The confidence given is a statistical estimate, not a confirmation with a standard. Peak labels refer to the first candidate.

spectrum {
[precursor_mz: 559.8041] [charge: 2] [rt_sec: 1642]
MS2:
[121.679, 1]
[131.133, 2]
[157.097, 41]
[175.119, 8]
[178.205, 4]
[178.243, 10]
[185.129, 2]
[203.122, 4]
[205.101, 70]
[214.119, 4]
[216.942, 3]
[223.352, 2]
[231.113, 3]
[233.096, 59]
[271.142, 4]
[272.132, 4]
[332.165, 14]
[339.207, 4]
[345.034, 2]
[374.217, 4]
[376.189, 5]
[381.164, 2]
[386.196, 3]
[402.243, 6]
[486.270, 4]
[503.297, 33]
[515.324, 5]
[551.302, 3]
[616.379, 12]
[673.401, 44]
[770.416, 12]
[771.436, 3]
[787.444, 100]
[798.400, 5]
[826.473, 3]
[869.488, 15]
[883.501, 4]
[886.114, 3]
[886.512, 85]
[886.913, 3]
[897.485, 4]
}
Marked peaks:
- 175.119: y1 +R
- 402.243: y3 +LN
- 503.297: y4 +T
- 616.379: y5 +I
- 673.401: y6 +G
- 787.444: y7 +N
- 886.512: y8 +V
- 233.096: b2 +TM
- 332.165: b3 +V
- 272.132: y2-NH3
- 486.270: y4-NH3
- 770.416: y7-NH3
- 869.488: y8-NH3
- 205.101: a2
- 214.119: VN internal
- 271.142: VNG internal
Possible sequences:
1. TMVNGITLNR: 99%
Mods: none | Molecular formula: C46H83N15O15S | Theoretical neutral mass: 1117.5914 Da | Matched intensity: 79% | Protein: Uncharacterized protein (I4F81_010315, A0ACC3CDF9) | Location: 234-243 | Measured neutral mass: 1117.594 Da | Order not shown by the fragments: T1-M2, L8-N9

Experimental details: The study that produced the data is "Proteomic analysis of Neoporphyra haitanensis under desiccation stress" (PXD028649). The origin of the sample is Pyropia haitanensis. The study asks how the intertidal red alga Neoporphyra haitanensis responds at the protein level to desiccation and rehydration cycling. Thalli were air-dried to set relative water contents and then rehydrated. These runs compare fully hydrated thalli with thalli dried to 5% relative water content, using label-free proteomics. Recorded for this sample: material: thalli; treatment: hydrated (control). Enzyme: trypsin. For these measurements the instrument was Orbitrap Fusion Lumos and fragmentation was done by HCD.